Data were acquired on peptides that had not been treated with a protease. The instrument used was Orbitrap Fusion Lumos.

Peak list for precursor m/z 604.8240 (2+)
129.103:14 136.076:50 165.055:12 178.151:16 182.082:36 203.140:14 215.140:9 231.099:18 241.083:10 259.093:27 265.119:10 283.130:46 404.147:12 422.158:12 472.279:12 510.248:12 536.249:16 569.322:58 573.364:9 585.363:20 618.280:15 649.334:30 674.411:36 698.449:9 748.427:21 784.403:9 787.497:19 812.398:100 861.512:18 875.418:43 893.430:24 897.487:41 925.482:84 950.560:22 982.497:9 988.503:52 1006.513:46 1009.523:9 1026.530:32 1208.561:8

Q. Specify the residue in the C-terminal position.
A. A (alanine).

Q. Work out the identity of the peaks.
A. y2 (203.140); y5 (573.364); y6 (674.411); y7 (787.497); y8 (950.560); b2 (259.093); b3 (422.158); b7 (893.430); b8 (1006.513); b2-H2O (241.083); b3-H2O (404.147); b5-H2O (618.280); b7-H2O (875.418); b8-H2O (988.503); a2 (231.099); internal LTKE (472.279); imm Y (136.076)

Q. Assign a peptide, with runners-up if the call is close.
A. EEYLTKELLA
Confidence: firm

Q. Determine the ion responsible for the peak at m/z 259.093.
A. The m/z 259.093 peak is b2, meaning the first 2 residues (EE), charge 1+.

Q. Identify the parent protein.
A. BAG family molecular chaperone regulator 3 (BAG3, O95817), residues 455 to 464.

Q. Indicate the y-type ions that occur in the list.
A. y2, y5, y6, y7 and y8.

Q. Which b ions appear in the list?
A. b2, b3, b7 and b8.